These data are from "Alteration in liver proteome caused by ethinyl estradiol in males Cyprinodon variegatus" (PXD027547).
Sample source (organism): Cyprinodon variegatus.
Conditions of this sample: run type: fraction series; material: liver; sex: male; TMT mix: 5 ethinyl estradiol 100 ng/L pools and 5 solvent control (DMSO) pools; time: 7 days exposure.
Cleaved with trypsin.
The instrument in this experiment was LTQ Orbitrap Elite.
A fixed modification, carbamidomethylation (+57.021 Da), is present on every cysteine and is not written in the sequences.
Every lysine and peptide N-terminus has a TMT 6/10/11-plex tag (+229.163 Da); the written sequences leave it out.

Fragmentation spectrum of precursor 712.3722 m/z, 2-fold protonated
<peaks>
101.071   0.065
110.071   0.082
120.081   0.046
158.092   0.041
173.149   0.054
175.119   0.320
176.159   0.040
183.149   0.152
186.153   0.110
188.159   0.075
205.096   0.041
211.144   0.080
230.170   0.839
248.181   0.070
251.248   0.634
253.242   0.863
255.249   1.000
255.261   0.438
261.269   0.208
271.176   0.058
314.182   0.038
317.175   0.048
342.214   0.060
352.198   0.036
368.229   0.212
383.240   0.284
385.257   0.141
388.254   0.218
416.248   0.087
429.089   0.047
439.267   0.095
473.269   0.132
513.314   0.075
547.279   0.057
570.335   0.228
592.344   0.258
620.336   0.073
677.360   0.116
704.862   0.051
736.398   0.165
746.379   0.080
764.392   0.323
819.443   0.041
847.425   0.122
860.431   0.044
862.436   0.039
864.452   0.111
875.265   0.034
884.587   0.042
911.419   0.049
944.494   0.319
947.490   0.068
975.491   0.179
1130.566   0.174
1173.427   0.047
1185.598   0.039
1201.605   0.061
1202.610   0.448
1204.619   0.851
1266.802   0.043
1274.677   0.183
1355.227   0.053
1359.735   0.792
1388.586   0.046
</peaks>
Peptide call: WGFGSM[+15.9949]QPIR
Match probability: 99%
Alternative assignments: none
Mods: oxidation on M6; Chemical formula: C62[13C]4H99N16[15N]O16S; Precursor error: +1.2 ppm; Intensity explained: 33%; Bond coverage: 8 of 9; From protein: Cytochrome P450 family 8 subfamily B member 1, tandem duplicate 2 (A0A3Q2ECB1); Position in protein: 501-510; Species: Cyprinodon variegatus; Neutral mass: 1422.730 Da; Order not shown by the fragments: P8-I9
Assigned peaks: 101.071 = immonium Q | 120.081 = immonium F | 158.092 = y1-NH3 | 175.119 = y1 | 230.170 = whole tag | 271.176 = y2-NH3 | 368.229 = y3-NH3 | 385.257 = y3 | 388.254 = a1 | 416.248 = b1 | 473.269 = b2 | 513.314 = y4 | 592.344 = a3 | 620.336 = b3 | 677.360 = b4 | 736.398 = a5 | 746.379 = b5-H2O | 764.392 = b5 | 847.425 = b6-CH4SO | 911.419 = b6 | 944.494 = y9-CH4SO | 975.491 = b7-CH4SO